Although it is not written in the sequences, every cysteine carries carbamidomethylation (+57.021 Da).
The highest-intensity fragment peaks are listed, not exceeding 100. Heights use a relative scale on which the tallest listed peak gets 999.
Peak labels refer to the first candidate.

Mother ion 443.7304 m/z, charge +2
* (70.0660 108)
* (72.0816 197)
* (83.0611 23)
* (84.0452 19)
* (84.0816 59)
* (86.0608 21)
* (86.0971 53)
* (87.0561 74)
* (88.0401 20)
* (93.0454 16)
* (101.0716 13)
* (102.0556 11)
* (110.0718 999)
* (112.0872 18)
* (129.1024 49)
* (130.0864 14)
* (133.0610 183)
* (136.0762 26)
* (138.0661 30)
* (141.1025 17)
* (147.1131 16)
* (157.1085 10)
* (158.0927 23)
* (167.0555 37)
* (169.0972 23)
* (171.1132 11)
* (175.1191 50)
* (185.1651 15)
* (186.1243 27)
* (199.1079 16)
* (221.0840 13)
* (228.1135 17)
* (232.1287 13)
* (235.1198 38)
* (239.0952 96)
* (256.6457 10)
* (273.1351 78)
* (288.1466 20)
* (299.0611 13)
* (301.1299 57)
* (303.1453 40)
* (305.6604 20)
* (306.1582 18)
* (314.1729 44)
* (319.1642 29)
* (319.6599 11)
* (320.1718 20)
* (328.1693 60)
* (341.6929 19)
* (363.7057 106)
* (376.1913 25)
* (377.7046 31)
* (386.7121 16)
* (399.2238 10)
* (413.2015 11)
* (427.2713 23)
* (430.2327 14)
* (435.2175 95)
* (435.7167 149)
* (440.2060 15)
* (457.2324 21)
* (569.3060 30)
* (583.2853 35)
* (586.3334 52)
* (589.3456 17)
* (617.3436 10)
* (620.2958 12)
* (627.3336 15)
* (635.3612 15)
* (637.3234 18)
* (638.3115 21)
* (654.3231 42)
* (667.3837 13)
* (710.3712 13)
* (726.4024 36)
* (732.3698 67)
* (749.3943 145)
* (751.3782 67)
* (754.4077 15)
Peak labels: {"y1 +N": 133.0610, "y2 +V": 232.1287, "y4 +PT": 430.2327, "y5 +R": 586.3334, "y6 +Y": 749.3943, "b2 +HY": 301.1299, "b3 +R": 457.2324, "b5^2 +PT": 328.1693, "b6 +V": 754.4077, "b6^2": 377.7046, "y4-17": 413.2015, "y5-17": 569.3060, "y6-17": 732.3698, "b3-17": 440.2060, "b5-18": 637.3234, "b5-17": 638.3115, "b5-18^2": 319.1642, "b5-17^2": 319.6599, "a2": 273.1351, "a6": 726.4024, "precursor-17^2": 435.2175, "PT-28 internal": 171.1132, "PT internal": 199.1079, "YR internal": 320.1718, "immonium P": 70.0660, "immonium V": 72.0816, "immonium N": 87.0561, "immonium H": 110.0718, "immonium R-17": 112.0872, "immonium Y": 136.0762}
Rank 1: HYRPTVN [probable, 95%]
PTMs: none | Formula: C39H59N13O11 | Explained intensity: 63% | Bond coverage: 5 of 6 | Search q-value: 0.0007 | Observed mass: 885.446 Da | Specificity: one end was not made by the enzyme | Order taken from the database: P4-T5

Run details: Enzyme used for proteolysis: trypsin. Fragmentation: HCD.